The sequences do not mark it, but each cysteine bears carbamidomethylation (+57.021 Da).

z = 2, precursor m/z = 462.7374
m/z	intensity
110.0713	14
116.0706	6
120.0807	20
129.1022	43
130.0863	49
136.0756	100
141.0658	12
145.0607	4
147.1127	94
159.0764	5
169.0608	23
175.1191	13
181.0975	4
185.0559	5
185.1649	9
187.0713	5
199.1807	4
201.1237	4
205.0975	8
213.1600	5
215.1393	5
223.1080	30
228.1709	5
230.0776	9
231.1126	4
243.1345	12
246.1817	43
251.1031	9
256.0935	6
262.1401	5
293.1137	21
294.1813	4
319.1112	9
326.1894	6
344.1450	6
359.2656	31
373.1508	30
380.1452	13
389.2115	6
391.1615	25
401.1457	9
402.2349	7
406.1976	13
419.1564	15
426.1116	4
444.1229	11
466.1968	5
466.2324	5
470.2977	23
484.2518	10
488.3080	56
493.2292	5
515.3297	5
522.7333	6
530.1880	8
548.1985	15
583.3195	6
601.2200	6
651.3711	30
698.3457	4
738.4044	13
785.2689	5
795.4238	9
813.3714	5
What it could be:
* EGSYELVK: confident
Monoisotopic mass: 923.4600 Da
Mass error: +0.3 ppm
Intensity explained: 72%
Cleavages seen: 7 of 7
Protein match: Methylenetetrahydrofolate reductase (GQ588_04700, A0A857DI35)
Residues: 57-64
Observed mass: 923.460 Da
Labelled peaks: 147.1127 [y1 +K], 246.1817 [y2 +V], 359.2656 [y3 +L], 488.3080 [y4 +E], 651.3711 [y5 +Y], 326.1894 [y5^2+], 738.4044 [y6 +S], 795.4238 [y7 +G], 187.0713 [b2 +EG], 129.1022 [y1-H2O], 130.0863 [y1-NH3], 228.1709 [y2-H2O], 470.2977 [y4-H2O], 389.2115 [y7-H2O^2+], 169.0608 [b2-H2O], 256.0935 [b3-H2O], 419.1564 [b4-H2O], 548.1985 [b5-H2O], 159.0764 [a2], 145.0607 [int(GS)], 185.1649 [int(LV-CO)], 213.1600 [int(LV)], 215.1393 [int(EL-CO)], 223.1080 [int(SY-CO)], 243.1345 [int(EL)], 251.1031 [int(SY)], 293.1137 [int(YE)], 380.1452 [int(SYE)], 406.1976 [int(YEL)], 493.2292 [int(SYEL)], 136.0756 [immonium Y]

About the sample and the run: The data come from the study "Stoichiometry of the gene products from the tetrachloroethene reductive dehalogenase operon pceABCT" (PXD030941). The origin of the sample is Dehalobacter restrictus. For digestion, trypsin was used. Note that the data were acquired on Orbitrap Exploris 480 with HCD fragmentation.